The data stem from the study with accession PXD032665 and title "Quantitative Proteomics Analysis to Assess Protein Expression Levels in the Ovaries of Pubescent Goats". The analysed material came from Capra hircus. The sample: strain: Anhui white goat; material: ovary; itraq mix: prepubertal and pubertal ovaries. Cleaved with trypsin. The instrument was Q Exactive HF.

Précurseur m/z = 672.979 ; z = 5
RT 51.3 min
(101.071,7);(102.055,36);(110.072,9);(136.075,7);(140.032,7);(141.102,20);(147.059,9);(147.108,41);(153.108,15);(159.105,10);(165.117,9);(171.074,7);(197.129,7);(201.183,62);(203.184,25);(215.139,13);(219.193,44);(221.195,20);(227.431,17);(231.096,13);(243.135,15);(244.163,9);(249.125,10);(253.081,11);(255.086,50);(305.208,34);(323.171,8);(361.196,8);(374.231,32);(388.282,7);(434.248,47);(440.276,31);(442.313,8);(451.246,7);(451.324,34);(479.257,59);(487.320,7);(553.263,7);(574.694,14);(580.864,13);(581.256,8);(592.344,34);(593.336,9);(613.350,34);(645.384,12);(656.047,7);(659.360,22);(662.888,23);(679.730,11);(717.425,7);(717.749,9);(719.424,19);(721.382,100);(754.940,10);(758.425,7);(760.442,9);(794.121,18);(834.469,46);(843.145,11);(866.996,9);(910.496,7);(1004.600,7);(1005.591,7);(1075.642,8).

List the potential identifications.
[iTRAQ8plex]-C[Propionamide]LELFTELAEDK[iTRAQ8plex]ENYK[iTRAQ8plex]K[iTRAQ8plex]
Match probability: 0.90

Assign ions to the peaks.
721.382: b3 | 479.257: b1 | 834.469: b4 | 102.055: E immonium | 592.344: b2 | 451.324: y1 | 794.121: y12^3 | 574.694: y6^3 | 580.864: y4^2 | 645.384: y5^2 | 843.145: y13^3 | 679.730: y9^3 | 760.442: y11^3 | 1075.642: y10^2 | 442.313: y2^2 | 656.047: y8^3 | 717.425: y10^3 | 136.075: Y immonium

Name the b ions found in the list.
b1, b2, b3 and b4.

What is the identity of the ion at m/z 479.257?
It is b1 at m/z 479.257: the first residue (C), charge 1+.